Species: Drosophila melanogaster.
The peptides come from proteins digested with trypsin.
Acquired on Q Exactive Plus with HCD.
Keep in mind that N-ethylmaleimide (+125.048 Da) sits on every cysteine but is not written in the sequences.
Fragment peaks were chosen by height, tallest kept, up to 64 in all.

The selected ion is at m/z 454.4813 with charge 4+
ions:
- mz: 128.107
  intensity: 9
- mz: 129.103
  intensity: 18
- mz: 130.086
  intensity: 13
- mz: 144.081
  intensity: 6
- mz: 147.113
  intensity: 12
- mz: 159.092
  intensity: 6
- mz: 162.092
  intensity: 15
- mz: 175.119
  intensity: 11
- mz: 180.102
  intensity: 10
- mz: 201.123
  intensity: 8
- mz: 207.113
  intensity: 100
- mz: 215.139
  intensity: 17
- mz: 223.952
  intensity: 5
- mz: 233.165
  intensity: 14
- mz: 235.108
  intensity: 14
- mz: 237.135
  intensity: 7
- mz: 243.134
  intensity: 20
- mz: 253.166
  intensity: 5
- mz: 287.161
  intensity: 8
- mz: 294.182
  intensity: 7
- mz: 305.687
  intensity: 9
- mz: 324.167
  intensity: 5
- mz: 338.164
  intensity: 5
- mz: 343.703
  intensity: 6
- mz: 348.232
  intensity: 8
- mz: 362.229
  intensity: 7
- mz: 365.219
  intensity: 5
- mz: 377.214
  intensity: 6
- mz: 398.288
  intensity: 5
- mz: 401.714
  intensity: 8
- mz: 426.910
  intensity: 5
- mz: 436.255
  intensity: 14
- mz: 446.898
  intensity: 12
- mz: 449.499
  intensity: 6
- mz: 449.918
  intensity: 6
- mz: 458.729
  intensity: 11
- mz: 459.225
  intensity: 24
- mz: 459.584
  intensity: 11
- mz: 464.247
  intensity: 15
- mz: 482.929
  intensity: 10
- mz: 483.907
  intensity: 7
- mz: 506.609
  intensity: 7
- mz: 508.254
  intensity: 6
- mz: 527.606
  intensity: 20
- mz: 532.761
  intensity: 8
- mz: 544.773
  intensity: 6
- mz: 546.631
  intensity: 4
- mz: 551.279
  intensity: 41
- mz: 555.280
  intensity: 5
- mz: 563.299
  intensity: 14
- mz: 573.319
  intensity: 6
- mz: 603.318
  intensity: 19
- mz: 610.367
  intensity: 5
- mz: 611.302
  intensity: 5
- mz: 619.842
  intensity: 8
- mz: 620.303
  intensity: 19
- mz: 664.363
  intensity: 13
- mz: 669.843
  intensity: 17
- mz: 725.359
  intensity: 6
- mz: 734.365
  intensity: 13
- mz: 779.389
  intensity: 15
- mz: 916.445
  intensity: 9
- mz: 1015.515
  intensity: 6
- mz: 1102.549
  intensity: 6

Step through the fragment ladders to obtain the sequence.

The precursor sits at m/z 454.4813 with charge 4+, so the neutral mass is 1813.896 Da.

In the y series, reading runs from the C-terminus and begins at water plus a proton (19.018):
y1 175.119: +156.101 = R
y3 377.214: +202.095 = a gap that could be A + M, or T + T
y4 464.247: +87.033 = S
y5 551.279: +87.032 = S
y6 664.363: +113.084 = L/I
y7 779.389: +115.026 = D
y8 916.445: +137.056 = H
y9 1015.515: +99.070 = V
y10 1102.549: +87.034 = S
Last y ion to whole peptide (MH+): 712.35 = a stretch of undetermined residues

So far the sequence reads [712.35 Da]SVHDLSS[202.095 Da]R, with masses in place of the unread parts. Read L as L or I.

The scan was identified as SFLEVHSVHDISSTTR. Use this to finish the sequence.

- SFLEVH: calculated 712.354, observed 712.35
- TT: calculated 202.095, observed 202.095
The peptide's calculated mass is 1813.896 Da.

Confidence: near certain
Matched peaks: y1 at 175.119, int IS at 201.123, a2 at 207.113, int LE-CO at 215.139, b2 at 235.108, int VH at 237.135, int LE at 243.134, int VHS at 324.167, y3 at 377.214, y12+++ at 446.898, y8++ at 458.729, b4-H2O at 459.225, y4 at 464.247, y14+++ at 527.606, y5 at 551.279, y11-H2O++ at 611.302, y11++ at 620.303, y6 at 664.363, y12++ at 669.843, y13-H2O++ at 725.359, y13++ at 734.365, y7 at 779.389, y8 at 916.445, y9 at 1015.515, y10 at 1102.549
Likely co-fragmented peptide: IRKPDLDTGELHAAFK [z=4] - y1 at 147.113, y2 at 294.182, y3 at 365.219, b3 at 398.288, y4 at 436.255, b5 at 610.367